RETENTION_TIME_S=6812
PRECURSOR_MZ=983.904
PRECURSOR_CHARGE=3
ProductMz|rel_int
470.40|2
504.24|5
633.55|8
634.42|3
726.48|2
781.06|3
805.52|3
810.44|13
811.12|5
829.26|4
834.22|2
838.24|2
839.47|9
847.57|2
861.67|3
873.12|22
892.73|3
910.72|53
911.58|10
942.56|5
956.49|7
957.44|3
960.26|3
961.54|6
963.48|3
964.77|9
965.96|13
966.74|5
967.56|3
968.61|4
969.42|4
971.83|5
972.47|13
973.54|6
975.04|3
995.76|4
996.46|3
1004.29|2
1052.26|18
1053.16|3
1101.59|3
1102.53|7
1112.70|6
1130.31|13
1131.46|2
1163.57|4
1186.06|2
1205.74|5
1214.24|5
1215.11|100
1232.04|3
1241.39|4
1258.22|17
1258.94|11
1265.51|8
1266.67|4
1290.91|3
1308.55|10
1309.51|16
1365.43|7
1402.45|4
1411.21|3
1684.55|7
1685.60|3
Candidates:
* GYLTSPEVLGIPLKTDPLVTEGKAPLLK (confidence 0.99)
Theoretical neutral mass: 2948.6838 Da
Bond coverage: 11 of 27
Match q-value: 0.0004
Source protein: Aldehyde ferredoxin oxidoreductase (CPZ25_002030, A0A4P9C438)
Location: 452-479
Organism: Eubacterium maltosivorans
Neutral mass: 2948.690 Da
Order taken from the database: Y2-L3, P6-E7, G10-I11, P12-L13, K14-D16, P17-V19, T20-K28
Matched peaks:
956.49 y9
1265.51 y12
633.55 y12++
805.52 y15++
1052.26 y20++
1101.59 y21++
1215.11 y23++
1258.22 y24++
1308.55 y25++
964.77 y27+++
960.26 b9
1130.31 b11
1684.55 b16
838.24 y8-NH3
829.26 b8-H2O
910.72 y17++ or y26+++
957.44 y9 M+1
1131.46 b11 M+1
1266.67 y12 M+1
1685.60 b16 M+1

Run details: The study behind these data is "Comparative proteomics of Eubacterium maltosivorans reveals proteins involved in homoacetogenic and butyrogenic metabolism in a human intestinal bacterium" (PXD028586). The material is from Eubacterium maltosivorans. Cells harvested at late exponential phase; in-stage-tip preparation with DTT reduction, acrylamide alkylation, on-tip trypsin digestion on C18 membranes; nanoLC-MS/MS on an LTQ-Orbitrap XL. Sample details: material: cells; time: late exponential phase. Enzyme: trypsin. Fragment ions were generated by CID. Fragment masses are of low resolution, good to about 0.5 m/z.